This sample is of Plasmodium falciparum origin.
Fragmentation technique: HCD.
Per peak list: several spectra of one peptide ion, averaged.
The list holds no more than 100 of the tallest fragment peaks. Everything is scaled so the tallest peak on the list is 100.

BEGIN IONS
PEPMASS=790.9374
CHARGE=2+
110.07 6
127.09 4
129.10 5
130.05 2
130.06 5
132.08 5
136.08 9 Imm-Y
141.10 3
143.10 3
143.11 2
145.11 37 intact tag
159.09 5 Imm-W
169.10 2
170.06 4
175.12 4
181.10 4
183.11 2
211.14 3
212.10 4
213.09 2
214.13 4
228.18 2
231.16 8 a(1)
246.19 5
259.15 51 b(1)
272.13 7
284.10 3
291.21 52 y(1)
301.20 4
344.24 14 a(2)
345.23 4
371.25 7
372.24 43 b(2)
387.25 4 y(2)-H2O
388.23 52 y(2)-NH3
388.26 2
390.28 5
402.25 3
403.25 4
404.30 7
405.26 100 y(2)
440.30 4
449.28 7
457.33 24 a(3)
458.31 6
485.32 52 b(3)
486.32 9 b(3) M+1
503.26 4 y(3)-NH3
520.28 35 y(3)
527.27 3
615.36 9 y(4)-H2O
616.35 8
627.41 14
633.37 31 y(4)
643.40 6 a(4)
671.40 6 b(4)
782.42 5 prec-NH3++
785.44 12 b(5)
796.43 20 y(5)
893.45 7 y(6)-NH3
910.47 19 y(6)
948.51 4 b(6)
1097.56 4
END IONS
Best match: [iTRAQ4plex]-NILWNYLDNK[iTRAQ4plex] (confident, 99%)
Modifications: an iTRAQ 4-plex tag on the N-terminus and an iTRAQ 4-plex tag on K10; Chemical formula: C68[13C]6H113N17[15N]2O19; Matched intensity: 79%; Order not fixed by the main ion series: none